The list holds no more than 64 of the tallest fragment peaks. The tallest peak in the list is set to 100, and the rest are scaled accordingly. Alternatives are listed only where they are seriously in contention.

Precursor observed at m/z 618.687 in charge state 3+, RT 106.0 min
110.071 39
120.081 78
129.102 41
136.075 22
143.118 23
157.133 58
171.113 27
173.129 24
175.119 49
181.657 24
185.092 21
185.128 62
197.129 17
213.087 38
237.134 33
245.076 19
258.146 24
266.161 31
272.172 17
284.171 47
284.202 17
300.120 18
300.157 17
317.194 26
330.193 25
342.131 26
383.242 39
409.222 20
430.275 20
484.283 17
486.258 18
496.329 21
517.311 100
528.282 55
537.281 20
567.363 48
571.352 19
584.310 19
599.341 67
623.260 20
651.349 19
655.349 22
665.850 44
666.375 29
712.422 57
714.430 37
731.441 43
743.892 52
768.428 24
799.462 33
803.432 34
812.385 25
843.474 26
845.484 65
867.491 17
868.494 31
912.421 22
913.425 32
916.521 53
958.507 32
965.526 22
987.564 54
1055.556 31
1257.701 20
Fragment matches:
- 157.133: a2
- 175.119: y1
- 185.128: b2
- 284.202: b3
- 300.157: internal-VAE
- 317.194: y3
- 430.275: y4
- 484.283: b5
- 517.311: y5
- 731.441: y7
- 768.428: b9
- 845.484: y8
- 867.491: b10
- 916.521: y9
- 987.564: y10
- 1257.701: y14
Putative peptide: ALVAELGGGVAANITSIAAR
ID confidence: high, 99%
Elemental formula: C80H140N24O26; Matched intensity: 30%; Bonds covered: 13 of 19; Precursor neutral mass: 1853.039 Da
Probably mixed in: KDELLLSPDEFAIVHK/3 at m/z 618.67, with y2 284.171, y3 383.242, b4 486.258, y5 567.363, b5 599.341, b6 712.422, y6 714.430, b7 799.462, y7 843.474, y8 958.507, y9 1055.556

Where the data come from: The sample is from Mycobacterium tuberculosis H37Rv. The digesting enzyme was trypsin. Source instrument: Orbitrap Eclipse.